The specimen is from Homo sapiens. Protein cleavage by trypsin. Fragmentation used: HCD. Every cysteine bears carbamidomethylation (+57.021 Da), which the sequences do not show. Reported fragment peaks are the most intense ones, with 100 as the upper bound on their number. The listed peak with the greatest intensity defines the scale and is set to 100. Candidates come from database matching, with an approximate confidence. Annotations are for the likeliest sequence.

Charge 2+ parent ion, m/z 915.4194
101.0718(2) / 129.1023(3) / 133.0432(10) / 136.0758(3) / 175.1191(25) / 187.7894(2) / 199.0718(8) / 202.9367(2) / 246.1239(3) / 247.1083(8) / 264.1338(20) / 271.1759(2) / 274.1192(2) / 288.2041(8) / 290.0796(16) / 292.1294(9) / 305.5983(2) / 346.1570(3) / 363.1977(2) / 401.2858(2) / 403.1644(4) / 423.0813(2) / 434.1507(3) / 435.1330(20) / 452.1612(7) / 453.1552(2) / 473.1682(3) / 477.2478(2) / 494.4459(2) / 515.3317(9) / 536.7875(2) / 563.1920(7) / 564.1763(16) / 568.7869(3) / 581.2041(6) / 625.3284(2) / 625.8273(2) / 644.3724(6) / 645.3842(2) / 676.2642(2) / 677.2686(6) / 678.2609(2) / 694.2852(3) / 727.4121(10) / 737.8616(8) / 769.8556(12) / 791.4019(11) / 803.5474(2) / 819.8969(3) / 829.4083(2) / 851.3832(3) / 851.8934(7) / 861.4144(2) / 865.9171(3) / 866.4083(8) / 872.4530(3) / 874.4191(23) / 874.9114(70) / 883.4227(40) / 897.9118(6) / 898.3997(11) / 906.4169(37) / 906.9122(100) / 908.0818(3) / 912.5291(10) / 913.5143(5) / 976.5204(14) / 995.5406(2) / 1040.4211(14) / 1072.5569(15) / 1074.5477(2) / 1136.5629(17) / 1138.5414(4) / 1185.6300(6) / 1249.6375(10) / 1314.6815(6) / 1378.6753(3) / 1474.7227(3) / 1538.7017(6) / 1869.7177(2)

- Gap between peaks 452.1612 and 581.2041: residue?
  Gap: 129.0429 | Match: glutamate (E) | Residue mass: 129.0426

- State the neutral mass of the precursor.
  1828.824 Da = 2 × (m/z − 1.00728).

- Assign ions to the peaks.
  175.1191	y1 +R
288.2041	y2 +L
401.2858	y3 +L
515.3317	y4 +N
644.3724	y5 +E
791.4019	y6 +M(+15.99)
976.5204	y8 +GK
1136.5629	y9 +C
568.7869	y9 2+
1249.6375	y10 +L
625.3284	y10 2+
1378.6753	y11 +E
1538.7017	y12 +C
769.8556	y12 2+
851.3832	y13 2+ +Y
292.1294	b2 +QY
452.1612	b3 +C
581.2041	b4 +E
694.2852	b5 +L
271.1759	y2-NH3
727.4121	y6-CH4SO
912.5291	y8-CH4SO
1072.5569	y9-CH4SO
1314.6815	y11-CH4SO
1474.7227	y12-CH4SO
737.8616	y12-CH4SO 2+
274.1192	b2-H2O
434.1507	b3-H2O
435.1330	b3-NH3
563.1920	b4-H2O
564.1763	b4-NH3
676.2642	b5-H2O
677.2686	b5-NH3
101.0718	a1
264.1338	a2
883.4227	prec-CH4SO 2+
906.4169	prec-H2O 2+
906.9122	prec-NH3 2+
290.0796	internal CE
346.1570	internal CGK
403.1644	internal CEL
133.0432	imm(C(cam))
136.0758	imm(Y)
625.8273	y10 2+ iso1

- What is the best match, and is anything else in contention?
  1. QYCELCGKM(+15.99)ENLLR (0.99)